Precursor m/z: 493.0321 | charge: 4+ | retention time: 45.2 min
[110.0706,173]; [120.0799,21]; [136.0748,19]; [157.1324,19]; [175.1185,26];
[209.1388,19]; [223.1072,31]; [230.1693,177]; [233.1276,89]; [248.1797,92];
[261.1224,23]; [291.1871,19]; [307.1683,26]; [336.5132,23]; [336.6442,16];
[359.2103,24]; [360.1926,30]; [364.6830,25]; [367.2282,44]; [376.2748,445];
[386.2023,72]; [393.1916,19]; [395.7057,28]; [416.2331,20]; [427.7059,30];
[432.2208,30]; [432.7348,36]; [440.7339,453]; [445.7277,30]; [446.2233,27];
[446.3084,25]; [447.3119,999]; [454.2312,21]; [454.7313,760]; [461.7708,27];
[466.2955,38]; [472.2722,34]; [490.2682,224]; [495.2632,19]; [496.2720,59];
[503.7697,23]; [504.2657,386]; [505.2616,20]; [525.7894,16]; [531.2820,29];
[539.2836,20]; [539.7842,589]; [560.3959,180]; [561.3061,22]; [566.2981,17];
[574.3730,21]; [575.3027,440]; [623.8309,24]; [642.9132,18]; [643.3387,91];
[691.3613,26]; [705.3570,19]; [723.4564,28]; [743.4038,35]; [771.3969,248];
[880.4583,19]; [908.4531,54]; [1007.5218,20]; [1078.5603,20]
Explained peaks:
- y1 +K(+229.16), 376.2748
- y2 +A, 447.3119
- y3 +I, 560.3959
- y4 +Y, 723.4564
- b1 +(+229.16)-E, 359.2103
- b2 +H, 496.2720
- b3 +F, 643.3387
- b4 +Q, 771.3969
- b4++, 386.2023
- b5 +H, 908.4531
- b5++, 454.7313
- b6 +V, 1007.5218
- b6++, 504.2657
- b6+++, 336.5132
- b7 +A, 1078.5603
- b7++, 539.7842
- b7+++, 360.1926
- b8++ +A, 575.3027
- b9++ +P, 623.8309
- b10++ +Y, 705.3570
- b5-H2O++, 445.7277
- b6-H2O++, 495.2632
- b8-H2O++, 566.2981
- a4, 743.4038
- a5, 880.4583
- int. PY-CO, 233.1276
- int. PY, 261.1224
- imm(H), 110.0706
- imm(F), 120.0799
- imm(Y), 136.0748
- cleaved tag, 230.1693
Leading candidate: (+229.16)-EHFQHVAAPYIAK(+229.16), 99%
Theoretical neutral mass: 1968.0987 Da
Precursor mass error: +0.3 ppm
Matched intensity: 77%
Order not fixed by the main ion series: none

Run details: The study's record names Homo sapiens and Mus musculus. Conditions of this sample: method: TMT isobaric labelling, high pH reversed-phase fractionation, nanoLC-MS/MS DDA; fraction: fraction 3. The digest was prepared with trypsin. The data were collected using HCD fragmentation.